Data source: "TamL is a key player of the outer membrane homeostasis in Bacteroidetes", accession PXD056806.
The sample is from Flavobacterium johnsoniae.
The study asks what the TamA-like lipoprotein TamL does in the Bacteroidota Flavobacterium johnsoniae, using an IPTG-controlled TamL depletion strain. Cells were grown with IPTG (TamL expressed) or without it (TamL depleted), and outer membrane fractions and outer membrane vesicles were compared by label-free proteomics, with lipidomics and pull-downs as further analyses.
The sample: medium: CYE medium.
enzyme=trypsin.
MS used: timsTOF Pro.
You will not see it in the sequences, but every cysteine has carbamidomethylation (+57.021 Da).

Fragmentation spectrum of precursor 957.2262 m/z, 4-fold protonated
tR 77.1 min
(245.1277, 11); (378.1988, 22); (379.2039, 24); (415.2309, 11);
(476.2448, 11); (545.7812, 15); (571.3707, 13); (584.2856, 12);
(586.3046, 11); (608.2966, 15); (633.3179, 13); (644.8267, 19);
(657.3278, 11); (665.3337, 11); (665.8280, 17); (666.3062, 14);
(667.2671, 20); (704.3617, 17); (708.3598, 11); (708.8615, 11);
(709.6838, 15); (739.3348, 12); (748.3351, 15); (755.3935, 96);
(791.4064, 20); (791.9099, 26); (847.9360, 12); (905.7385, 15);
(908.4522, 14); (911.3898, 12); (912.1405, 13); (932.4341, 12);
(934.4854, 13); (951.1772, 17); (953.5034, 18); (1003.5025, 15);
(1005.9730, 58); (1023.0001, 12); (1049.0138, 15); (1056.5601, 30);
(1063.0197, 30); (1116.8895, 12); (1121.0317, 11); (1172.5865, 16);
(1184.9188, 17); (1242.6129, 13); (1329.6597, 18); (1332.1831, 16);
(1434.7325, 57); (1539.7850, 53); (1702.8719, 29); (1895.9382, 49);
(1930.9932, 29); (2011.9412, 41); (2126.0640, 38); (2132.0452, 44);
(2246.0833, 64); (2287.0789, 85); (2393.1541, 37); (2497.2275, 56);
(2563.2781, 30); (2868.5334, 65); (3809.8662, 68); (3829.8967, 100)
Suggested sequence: KFMAEMKPNSVAVFNSNDIYPISADSTLPFAQHR
Probability correct: 90%
Species: Flavobacterium johnsoniae
Peak identities:
  245.13 int. PF
  378.20 y6^2+
  586.30 y10^2+
  665.33 y12^2+
  708.36 b13-18^2+
  708.86 b13-17^2+
  755.39 y6
  847.94 b15^2+
  1005.97 b18^2+
  1023.00 y18^2+
  1056.56 y9
  1116.89 y30^3+
  1242.61 y11
  1329.66 y12
  1539.79 y14
  1702.87 y15
  1895.94 b17
  1930.99 y17
  2132.05 y19
  2246.08 y20
  2287.08 b20
  2393.15 y21
  2497.23 b22
  2563.28 y23